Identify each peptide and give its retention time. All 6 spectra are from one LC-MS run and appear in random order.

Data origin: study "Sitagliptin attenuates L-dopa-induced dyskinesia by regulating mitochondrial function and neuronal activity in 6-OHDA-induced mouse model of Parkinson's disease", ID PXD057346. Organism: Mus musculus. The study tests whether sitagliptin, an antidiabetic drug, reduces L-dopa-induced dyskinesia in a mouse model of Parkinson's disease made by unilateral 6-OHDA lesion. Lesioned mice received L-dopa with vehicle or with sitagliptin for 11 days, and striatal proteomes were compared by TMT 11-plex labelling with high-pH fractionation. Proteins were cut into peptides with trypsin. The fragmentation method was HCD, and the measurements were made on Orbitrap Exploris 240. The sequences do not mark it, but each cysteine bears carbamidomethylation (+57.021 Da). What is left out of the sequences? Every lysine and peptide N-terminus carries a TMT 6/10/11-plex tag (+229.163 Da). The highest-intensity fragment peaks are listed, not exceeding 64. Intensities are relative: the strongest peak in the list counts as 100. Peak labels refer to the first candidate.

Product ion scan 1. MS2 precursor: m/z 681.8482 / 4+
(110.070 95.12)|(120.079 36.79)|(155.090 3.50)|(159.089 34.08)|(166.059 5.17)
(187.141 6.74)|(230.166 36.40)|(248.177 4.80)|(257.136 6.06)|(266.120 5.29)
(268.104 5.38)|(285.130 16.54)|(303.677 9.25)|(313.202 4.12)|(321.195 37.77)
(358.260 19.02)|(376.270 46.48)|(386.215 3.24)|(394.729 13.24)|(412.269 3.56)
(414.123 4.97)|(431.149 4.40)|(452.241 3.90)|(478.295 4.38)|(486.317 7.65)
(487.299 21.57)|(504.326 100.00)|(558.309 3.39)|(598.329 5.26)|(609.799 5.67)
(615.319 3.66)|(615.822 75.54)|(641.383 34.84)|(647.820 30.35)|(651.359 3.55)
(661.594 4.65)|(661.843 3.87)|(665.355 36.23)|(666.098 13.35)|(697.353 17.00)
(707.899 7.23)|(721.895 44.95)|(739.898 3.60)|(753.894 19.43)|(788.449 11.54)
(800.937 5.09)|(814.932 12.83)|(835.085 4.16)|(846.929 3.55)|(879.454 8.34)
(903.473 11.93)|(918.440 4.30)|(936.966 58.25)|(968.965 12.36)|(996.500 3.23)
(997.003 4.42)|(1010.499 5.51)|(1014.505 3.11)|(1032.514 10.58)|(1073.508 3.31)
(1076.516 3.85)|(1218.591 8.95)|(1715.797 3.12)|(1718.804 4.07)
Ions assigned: 376.27 y1 | 504.33 y2 | 641.38 y3 | 321.20 y3 2+ | 788.45 y4 | 394.73 y4 2+ | 903.47 y5 | 452.24 y5 2+ | 1032.51 y6 | 1218.59 y7 | 609.80 y7 2+ | 647.82 b7 2+ | 697.35 b8 2+ | 753.89 b9 2+ | 846.93 b10 2+ | 968.97 b12 2+ | 358.26 y1-H2O | 486.32 y2-H2O | 487.30 y2-NH3 | 386.22 y4-NH3 2+ | 1014.51 y6-H2O | 412.27 b2-CH4SO | 598.33 b4-CH4SO | 257.14 int FH-CO | 266.12 int HQ | 285.13 int FH | 431.15 int WED | 110.07 imm(H) | 120.08 imm(F) | 159.09 imm(W) | 230.17 cleaved tag
Candidates:
1. M(+15.99)VGEKCDVLWEDFHQK (prob. 0.99)
RT (min): 63.0

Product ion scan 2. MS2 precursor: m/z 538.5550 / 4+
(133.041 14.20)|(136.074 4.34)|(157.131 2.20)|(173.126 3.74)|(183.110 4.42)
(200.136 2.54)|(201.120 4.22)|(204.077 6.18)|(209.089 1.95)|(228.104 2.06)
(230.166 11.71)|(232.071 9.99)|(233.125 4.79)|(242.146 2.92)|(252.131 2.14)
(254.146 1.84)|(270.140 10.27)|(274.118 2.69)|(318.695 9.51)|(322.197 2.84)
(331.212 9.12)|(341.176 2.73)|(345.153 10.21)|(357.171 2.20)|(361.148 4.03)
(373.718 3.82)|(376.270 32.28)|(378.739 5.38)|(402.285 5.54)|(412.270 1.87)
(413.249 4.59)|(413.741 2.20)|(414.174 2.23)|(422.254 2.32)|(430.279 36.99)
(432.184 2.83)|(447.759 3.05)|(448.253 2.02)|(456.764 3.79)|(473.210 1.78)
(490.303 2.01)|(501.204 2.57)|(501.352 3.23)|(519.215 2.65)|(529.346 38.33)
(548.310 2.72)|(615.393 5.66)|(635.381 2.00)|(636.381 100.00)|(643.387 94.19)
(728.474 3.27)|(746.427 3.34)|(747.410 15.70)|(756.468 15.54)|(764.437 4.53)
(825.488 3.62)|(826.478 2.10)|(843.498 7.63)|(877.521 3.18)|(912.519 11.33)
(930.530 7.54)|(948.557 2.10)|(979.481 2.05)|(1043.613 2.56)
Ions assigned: 376.27 y1 | 636.38 y3 | 318.70 y3 2+ | 764.44 y4 | 877.52 y5 | 948.56 y6 | 331.21 b1 | 430.28 b2 | 529.35 b3 | 643.39 b4 | 756.47 b5 | 843.50 b6 | 930.53 b7 | 1043.61 b8 | 746.43 y4-H2O | 747.41 y4-NH3 | 412.27 b2-H2O | 825.49 b6-H2O | 826.48 b6-NH3 | 912.52 b7-H2O | 402.29 a2 | 501.35 a3 | 615.39 a4 | 728.47 a5 | 173.13 int IS-CO | 183.11 int IS-H2O | 201.12 int IS | 204.08 int CA-CO | 232.07 int CA | 242.15 int LQ | 274.12 int LC | 345.15 int LCA | 361.15 int SLC | 432.18 int SLCA | 473.21 int CALQ | 133.04 imm(C(cam)) | 136.07 imm(Y) | 230.17 cleaved tag
Candidates:
1. TVVNISSLCALQPYK (prob. 0.99)
RT (min): 90.7

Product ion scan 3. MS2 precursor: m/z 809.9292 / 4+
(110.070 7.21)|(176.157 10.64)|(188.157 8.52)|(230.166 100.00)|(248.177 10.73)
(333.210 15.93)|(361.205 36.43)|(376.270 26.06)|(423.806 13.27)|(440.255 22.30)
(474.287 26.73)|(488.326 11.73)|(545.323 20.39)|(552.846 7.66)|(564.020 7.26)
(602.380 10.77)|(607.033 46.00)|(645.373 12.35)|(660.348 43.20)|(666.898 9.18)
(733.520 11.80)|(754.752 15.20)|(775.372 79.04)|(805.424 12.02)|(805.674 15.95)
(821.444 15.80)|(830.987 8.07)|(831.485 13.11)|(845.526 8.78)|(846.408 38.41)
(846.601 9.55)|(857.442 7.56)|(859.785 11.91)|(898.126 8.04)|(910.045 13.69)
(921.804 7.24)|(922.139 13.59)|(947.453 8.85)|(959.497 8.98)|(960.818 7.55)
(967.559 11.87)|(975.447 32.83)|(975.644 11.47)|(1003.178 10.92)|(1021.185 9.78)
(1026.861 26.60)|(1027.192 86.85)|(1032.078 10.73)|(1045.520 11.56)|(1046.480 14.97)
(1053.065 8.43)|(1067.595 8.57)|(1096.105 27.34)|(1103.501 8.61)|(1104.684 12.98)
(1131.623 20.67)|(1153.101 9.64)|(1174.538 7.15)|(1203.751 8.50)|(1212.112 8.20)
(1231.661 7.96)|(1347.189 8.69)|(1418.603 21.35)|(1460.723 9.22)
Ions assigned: 376.27 y1 | 733.52 y2 | 846.60 y3 | 423.81 y3 2+ | 975.64 y4 | 488.33 y4 2+ | 1104.68 y5 | 552.85 y5 2+ | 1203.75 y6 | 602.38 y6 2+ | 666.90 y7 2+ | 845.53 y8 2+ | 564.02 y8 3+ | 910.05 y9 2+ | 607.03 y9 3+ | 967.56 y10 2+ | 645.37 y10 3+ | 1032.08 y11 2+ | 1067.60 y12 2+ | 1096.11 y13 2+ | 1131.62 y14 2+ | 754.75 y14 3+ | 1231.66 y16 2+ | 821.44 y16 3+ | 859.79 y17 3+ | 898.13 y18 3+ | 921.80 y19 3+ | 959.50 y20 3+ | 361.21 b1 | 474.29 b2 | 545.32 b3 | 660.35 b4 | 775.37 b5 | 846.41 b6 | 975.45 b7 | 1046.48 b8 | 1103.50 b9 | 1174.54 b10 | 1418.60 b12 | 333.21 a1 | 947.45 a7 | 805.42 parent-H2O 4+ | 805.67 parent-NH3 4+ | 230.17 cleaved tag | 922.14 y19 3+ iso1
Candidates:
1. MLADDAEAGAEDEKEVEELKK (prob. 0.99)
RT (min): 67.6

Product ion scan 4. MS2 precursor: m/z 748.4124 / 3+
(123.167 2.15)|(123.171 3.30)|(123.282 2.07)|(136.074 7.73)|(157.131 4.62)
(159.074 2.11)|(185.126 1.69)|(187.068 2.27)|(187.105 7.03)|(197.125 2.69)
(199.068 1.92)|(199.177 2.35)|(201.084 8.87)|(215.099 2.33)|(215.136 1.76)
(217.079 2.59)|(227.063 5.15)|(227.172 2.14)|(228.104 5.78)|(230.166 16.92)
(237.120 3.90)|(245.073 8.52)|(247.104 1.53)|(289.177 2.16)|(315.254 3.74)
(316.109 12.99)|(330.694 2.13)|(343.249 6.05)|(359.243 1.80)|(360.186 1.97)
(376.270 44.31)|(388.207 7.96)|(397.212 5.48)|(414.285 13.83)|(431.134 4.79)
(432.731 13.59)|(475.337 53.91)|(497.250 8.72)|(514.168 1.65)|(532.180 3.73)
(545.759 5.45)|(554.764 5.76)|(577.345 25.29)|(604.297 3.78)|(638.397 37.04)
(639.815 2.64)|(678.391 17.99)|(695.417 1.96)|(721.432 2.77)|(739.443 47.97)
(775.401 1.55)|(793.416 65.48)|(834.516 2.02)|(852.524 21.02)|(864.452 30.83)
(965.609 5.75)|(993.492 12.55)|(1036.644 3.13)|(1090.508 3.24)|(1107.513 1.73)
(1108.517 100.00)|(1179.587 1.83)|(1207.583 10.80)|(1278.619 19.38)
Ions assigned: 376.27 y1 | 475.34 y2 | 638.40 y3 | 739.44 y4 | 852.52 y5 | 965.61 y6 | 1036.64 y7 | 343.25 b1 | 414.29 b2 | 577.35 b3 | 678.39 b4 | 793.42 b5 | 864.45 b6 | 993.49 b7 | 1108.52 b8 | 1207.58 b9 | 1278.62 b10 | 359.24 y1-NH3 | 721.43 y4-H2O | 834.52 y5-H2O | 775.40 b5-H2O | 1090.51 b8-H2O | 315.25 a1 | 1179.59 a9 | 157.13 int AI-CO | 159.07 int DA-CO | 185.13 int AI | 187.07 int DA | 187.11 int DV-CO | 197.13 int LT-H2O | 199.07 int TD-H2O | 199.18 int IL-CO | 201.08 int AE | 215.10 int DV | 215.14 int LT | 217.08 int TD | 227.06 int ED-H2O | 227.17 int IL | 245.07 int ED | 316.11 int DAE | 431.13 int DAED | 136.07 imm(Y) | 230.17 cleaved tag
Candidates:
1. IAYTDAEDVAILTYVK (prob. 0.99)
RT (min): 105.1

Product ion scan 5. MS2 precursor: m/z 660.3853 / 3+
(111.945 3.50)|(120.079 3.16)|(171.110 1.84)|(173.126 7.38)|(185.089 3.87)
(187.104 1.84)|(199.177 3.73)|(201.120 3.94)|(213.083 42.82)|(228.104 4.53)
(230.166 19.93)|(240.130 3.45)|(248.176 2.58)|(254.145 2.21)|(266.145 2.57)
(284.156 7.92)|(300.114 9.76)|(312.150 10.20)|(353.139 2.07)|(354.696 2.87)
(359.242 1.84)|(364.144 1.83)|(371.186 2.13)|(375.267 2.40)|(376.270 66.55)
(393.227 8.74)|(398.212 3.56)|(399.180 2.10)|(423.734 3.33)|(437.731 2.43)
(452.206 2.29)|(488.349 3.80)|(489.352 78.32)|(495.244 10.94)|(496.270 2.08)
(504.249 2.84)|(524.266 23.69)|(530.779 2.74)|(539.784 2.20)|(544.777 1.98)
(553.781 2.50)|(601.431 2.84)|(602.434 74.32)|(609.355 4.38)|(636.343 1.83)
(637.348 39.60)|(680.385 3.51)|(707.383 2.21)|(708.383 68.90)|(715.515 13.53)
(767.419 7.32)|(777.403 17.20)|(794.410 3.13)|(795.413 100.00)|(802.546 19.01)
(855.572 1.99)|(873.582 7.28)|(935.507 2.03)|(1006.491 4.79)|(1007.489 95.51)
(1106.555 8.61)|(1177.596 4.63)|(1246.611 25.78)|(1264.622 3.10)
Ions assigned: 376.27 y1 | 489.35 y2 | 602.43 y3 | 715.52 y4 | 802.55 y5 | 873.58 y6 | 393.23 b1 | 524.27 b2 | 637.35 b3 | 708.38 b4 | 795.41 b5 | 1007.49 b7 | 1106.56 b8 | 1177.60 b9 | 1264.62 b10 | 359.24 y1-NH3 | 855.57 y6-H2O | 777.40 b5-H2O | 1246.61 b10-H2O | 496.27 a2 | 609.36 a3 | 680.39 a4 | 767.42 a5 | 171.11 int VA | 173.13 int SI-CO | 185.09 int SP | 201.12 int SI | 213.08 int PD | 300.11 int SPD | 312.15 int PDV | 399.18 int SPDV | 230.17 cleaved tag
Candidates:
1. YMLASPDVASILLK (prob. 0.99)
RT (min): 111.3

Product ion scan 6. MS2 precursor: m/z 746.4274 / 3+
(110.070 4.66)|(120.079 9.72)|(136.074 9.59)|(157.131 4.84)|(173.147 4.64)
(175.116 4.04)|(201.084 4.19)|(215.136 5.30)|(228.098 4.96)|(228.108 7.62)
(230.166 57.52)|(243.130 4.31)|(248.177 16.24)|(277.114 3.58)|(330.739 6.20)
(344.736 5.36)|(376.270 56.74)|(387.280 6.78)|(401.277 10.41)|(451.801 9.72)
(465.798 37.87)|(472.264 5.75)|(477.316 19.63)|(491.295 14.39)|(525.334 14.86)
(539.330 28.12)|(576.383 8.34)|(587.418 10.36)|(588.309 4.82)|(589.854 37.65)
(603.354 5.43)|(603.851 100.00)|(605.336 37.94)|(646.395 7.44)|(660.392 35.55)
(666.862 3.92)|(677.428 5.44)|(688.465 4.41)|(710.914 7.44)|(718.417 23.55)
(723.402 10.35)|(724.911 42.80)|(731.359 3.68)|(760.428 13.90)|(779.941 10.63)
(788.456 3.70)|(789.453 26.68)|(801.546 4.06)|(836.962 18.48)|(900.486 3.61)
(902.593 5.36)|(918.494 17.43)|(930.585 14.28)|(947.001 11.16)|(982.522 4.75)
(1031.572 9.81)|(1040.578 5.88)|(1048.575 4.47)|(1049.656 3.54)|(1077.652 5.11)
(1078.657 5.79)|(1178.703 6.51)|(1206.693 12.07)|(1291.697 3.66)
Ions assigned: 376.27 y1 | 491.30 y2 | 605.34 y3 | 718.42 y4 | 789.45 y5 | 918.49 y6 | 1031.57 y7 | 587.42 b1 | 688.47 b2 | 344.74 b2 2+ | 801.55 b3 | 401.28 b3 2+ | 930.59 b4 | 465.80 b4 2+ | 1077.65 b5 | 539.33 b5 2+ | 1206.69 b6 | 603.85 b6 2+ | 660.39 b7 2+ | 724.91 b8 2+ | 760.43 b9 2+ | 588.31 y3-NH3 | 900.49 y6-H2O | 902.59 a4 | 1049.66 a5 | 1178.70 a6 | 201.08 int EA | 215.14 int TL | 243.13 int LE | 277.11 int EF | 120.08 imm(F) | 230.17 cleaved tag | 1078.66 b5 iso1
Candidates:
1. KTLEFELEALNDK (prob. 0.99)
RT (min): 79.6